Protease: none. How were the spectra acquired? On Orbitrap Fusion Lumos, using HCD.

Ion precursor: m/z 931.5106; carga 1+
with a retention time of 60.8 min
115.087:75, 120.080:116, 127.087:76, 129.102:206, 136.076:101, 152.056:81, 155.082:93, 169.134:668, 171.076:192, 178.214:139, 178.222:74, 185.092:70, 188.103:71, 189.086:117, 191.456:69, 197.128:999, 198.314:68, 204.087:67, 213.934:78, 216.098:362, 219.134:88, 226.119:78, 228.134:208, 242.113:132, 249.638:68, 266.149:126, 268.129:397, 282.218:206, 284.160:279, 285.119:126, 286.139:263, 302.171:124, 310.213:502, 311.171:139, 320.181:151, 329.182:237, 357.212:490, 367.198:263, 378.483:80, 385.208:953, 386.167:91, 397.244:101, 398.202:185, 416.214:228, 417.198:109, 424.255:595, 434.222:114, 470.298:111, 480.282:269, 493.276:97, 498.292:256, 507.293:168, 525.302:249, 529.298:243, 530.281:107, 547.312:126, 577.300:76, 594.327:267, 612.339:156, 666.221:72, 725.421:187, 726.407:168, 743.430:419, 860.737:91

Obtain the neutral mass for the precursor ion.
M = (m/z − 1.00728) × 1 = 930.503 Da.

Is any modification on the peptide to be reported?
The answer is no.

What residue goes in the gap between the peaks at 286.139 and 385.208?
The residue mass of valine (V) is 99.068, which matches the gap of 99.069.

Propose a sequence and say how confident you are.
TSPVINTSL
Confidence: very high, 99%
Also possible: n/a

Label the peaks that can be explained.
b2 at 189.086 | y2 at 219.134 | int SPV-H2O at 266.149 | int SPV at 284.160 | b3 at 286.139 | y3-H2O at 302.171 | int PVI at 310.213 | int INT-H2O at 311.171 | y3 at 320.181 | int INT at 329.182 | a4 at 357.212 | b4-H2O at 367.198 | b4 at 385.208 | int SPVI at 397.244 | y4-H2O at 416.214 | y4-NH3 at 417.198 | int PVIN at 424.255 | y4 at 434.222 | a5 at 470.298 | b5-H2O at 480.282 | b5 at 498.292 | int PVINT at 525.302 | y5-H2O at 529.298 | y5-NH3 at 530.281 | y5 at 547.312 | b6-H2O at 594.327 | b6 at 612.339 | y7-H2O at 725.421 | y7-NH3 at 726.407 | y7 at 743.430

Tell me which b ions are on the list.
b2, b3, b4, b5 and b6.

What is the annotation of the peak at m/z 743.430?
m/z 743.430 is labelled y7, which refers to the last 7 residues (PVINTSL), charge 1+.

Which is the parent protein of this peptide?
Ankyrin repeat domain-containing protein 13A (ANKRD13A, Q8IZ07), residues 228 to 236.

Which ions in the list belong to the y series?
y2, y3, y4, y5 and y7.